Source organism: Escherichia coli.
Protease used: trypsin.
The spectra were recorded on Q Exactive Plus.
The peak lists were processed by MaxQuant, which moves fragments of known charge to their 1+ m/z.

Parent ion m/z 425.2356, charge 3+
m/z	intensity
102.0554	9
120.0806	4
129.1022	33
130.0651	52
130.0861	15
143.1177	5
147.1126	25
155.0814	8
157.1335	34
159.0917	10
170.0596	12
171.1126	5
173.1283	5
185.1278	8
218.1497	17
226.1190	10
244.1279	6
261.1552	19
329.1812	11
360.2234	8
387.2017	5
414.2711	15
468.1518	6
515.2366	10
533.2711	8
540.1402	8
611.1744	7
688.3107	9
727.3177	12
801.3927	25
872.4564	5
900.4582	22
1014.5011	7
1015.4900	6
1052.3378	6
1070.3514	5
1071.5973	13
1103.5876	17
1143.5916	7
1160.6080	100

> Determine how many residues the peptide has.
Residues: 11.

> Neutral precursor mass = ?
In daltons, 1272.685, from (m/z − 1.00728) × 3.

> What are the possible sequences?
LGMDRDIIVNK - 0.99

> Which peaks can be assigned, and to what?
{"147.1126": "y1", "261.1552": "y2", "360.2234": "y3", "1103.5876": "y9", "1160.6080": "y10", "171.1126": "b2", "688.3107": "b6", "801.3927": "b7", "129.1022": "y1-H2O", "130.0861": "y1-NH3", "244.1279": "y2-NH3", "1143.5916": "y10-NH3", "143.1177": "a2"}

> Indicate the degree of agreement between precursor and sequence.
Theoretical m/z 425.2359; mass error -0.8 ppm.